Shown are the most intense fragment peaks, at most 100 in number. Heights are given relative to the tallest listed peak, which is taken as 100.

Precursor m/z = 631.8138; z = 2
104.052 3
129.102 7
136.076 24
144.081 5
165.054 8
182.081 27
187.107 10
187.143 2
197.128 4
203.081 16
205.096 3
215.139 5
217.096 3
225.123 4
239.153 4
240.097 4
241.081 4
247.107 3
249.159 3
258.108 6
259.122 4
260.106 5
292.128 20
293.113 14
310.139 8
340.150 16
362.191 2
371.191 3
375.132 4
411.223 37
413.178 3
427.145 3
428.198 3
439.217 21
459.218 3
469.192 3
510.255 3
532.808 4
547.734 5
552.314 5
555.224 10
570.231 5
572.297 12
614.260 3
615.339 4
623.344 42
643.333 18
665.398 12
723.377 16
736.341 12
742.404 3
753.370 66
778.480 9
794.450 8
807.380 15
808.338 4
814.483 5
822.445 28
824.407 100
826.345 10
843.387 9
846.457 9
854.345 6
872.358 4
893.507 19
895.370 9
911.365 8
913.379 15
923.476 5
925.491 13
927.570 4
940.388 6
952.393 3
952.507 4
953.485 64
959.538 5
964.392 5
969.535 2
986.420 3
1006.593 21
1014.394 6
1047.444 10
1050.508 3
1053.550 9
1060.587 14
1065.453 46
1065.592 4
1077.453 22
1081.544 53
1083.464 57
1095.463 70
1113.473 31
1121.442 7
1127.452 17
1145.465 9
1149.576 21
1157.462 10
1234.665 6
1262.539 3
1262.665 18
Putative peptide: (-17.03)-QLDVAGRVMQY (high, 99%)
PTMs: cyclisation to pyroglutamate on the N-terminus
Molecular formula: C55H87N15O17S
Precursor mass error: +0.4 ppm
Explained intensity: 43%
Source protein: Phosphofurin acidic cluster sorting protein 1 (PACS1, Q6VY07)
Precursor neutral mass: 1261.613 Da
Residues the ladder does not order: Q1-L2, G6-R7
Ion assignments:
y1 182.08
y2 310.14
y6 753.37
y7 824.41
y8 923.48
b2 225.12
b3 340.15
b4 439.22
b5 510.26
b7 723.38
b7 2+ 362.19
b8 822.45
b9 953.49
b10 1081.54
y2-H2O 292.13
y2-NH3 293.11
y6-NH3 736.34
y7-NH3 807.38
a2 197.13
a4 411.22
a8 794.45
a9 925.49
a10 1053.55
immonium M 104.05
immonium Y 136.08

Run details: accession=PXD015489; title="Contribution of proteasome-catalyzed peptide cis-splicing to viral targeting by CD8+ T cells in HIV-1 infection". Sample: Homo sapiens. Undigested sample; no protease applied. For these measurements the instrument was Orbitrap Fusion Lumos.